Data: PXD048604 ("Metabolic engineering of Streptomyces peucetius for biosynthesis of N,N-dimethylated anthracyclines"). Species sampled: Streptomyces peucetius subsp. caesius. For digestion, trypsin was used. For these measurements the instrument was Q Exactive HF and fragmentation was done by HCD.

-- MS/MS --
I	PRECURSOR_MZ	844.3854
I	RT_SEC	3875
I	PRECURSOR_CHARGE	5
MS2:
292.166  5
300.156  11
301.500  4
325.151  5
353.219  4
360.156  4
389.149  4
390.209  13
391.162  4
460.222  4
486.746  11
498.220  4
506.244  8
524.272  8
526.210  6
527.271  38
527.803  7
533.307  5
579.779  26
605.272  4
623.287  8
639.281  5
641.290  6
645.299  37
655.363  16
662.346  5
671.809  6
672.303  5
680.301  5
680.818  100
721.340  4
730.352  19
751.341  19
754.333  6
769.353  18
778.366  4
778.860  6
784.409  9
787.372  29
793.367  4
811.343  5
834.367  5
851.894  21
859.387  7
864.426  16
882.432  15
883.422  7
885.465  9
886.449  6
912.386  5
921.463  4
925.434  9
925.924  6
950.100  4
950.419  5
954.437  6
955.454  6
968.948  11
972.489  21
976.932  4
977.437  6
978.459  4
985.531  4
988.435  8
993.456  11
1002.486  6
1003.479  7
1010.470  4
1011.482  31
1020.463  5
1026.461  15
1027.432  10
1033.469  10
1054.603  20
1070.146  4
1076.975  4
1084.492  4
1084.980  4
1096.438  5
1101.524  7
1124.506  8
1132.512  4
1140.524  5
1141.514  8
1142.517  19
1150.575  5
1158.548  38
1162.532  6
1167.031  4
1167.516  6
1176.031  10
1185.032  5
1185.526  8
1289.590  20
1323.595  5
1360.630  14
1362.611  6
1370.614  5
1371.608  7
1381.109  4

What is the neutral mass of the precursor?
It is 4216.891 Da, since (m/z − 1.00728) × 5 gives that value.

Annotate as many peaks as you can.
292.166,int YK
300.156,int LDA
360.156,int MLD
389.149,int DAMA
390.209,y3
391.162,int FEN
460.222,b4-18
486.746,y8^2+
506.244,b9^2+
527.271,y4
579.779,y10^2+
623.287,b5-18
641.290,b5
645.299,y11^2+
655.363,y5
671.809,y12-18^2+
672.303,y12-17^2+
680.301,b6-18
680.818,y12^2+
721.340,b13^2+
730.352,y13^2+
751.341,b7-18
769.353,b7
778.366,y14-18^2+
778.860,y14-17^2+
784.409,y6
787.372,y14^2+
851.894,y15^2+
864.426,b8-18
882.432,b8
885.465,y7
925.434,y16^2+
950.100,y26^3+
955.454,y8-17
968.948,y17^2+
972.489,y8
976.932,b18^2+
977.437,b18^2+ M+1
988.435,y27^3+
993.456,b9-18
1011.482,b9
1026.461,y18^2+
1033.469,b19^2+
1076.975,y19^2+
1084.492,y9-17
1101.524,y9
1124.506,b10-18
1132.512,b21-18^2+
1140.524,y10-18
1141.514,b21^2+
1142.517,b10
1158.548,y10
1176.031,b22-18^2+
1185.032,b22^2+
1185.526,b22^2+ M+1
1289.590,y11
1323.595,y24^2+
1360.630,y12
1370.614,b12
1371.608,b25-17^2+

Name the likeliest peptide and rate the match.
{"EGYKYGAIEMLDAMAHDGLTDSFENVAMGESTEKHNTR": "99%"}